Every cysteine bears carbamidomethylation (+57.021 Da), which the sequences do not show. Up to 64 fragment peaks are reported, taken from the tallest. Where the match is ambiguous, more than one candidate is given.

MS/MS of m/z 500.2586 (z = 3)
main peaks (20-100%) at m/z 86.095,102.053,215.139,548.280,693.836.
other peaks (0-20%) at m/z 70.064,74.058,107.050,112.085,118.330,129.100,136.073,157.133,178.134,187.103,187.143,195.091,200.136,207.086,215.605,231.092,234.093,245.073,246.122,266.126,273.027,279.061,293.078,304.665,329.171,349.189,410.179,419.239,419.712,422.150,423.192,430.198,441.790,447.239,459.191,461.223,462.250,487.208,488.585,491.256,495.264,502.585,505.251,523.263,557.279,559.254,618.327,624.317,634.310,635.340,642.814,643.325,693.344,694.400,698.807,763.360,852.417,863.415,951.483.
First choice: LTGNHITDVTNASR - confident, 99%
PTMs: none; Formula: C61H103N21O23; Precursor mass error: +0.3 ppm; Intensity explained: 45%; Bonds covered: 8 of 13; Protein match: Glycerol kinase (glpK, I3R4Z8); Measured neutral mass: 1497.754 Da; Residues the ladder does not order: G3-N4, T7-D8, N11-R14
Assignments: {"imm. L/I": 86.095, "imm. R-NH3": 112.085, "a2": 187.143, "b2": 215.139, "y4-NH3²⁺": 215.605, "y5-NH3²⁺": 266.126, "int TGNH": 410.179, "y4-NH3": 430.198, "y4": 447.239, "a5": 495.264, "b5-H2O": 505.251, "b5": 523.263, "y5": 548.280, "y10²⁺": 557.279, "b6-H2O": 618.327, "y12-NH3²⁺": 634.310, "y12²⁺": 642.814, "y13²⁺": 693.344, "b8": 852.417, "y8": 863.415, "b9": 951.483}

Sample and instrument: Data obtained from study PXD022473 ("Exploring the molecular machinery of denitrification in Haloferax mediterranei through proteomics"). Sample origin: Haloferax mediterranei ATCC 33500. Experimental condition: strain: R-4 (ATCC 33500); material: membrane fraction (detergent micelles); genotype: wild type; treatment: anaerobic with 50 mM nitrate (denitrifying); time: 6 days anaerobic incubation; medium: 20% salt water with 0.5% yeast extract; extract: Triton X-100 solubilised membrane proteins; method: reversed-phase peptide LC, positive ESI QTOF, Auto MS/MS. Protease for the digest: trypsin. Fragmented using CID.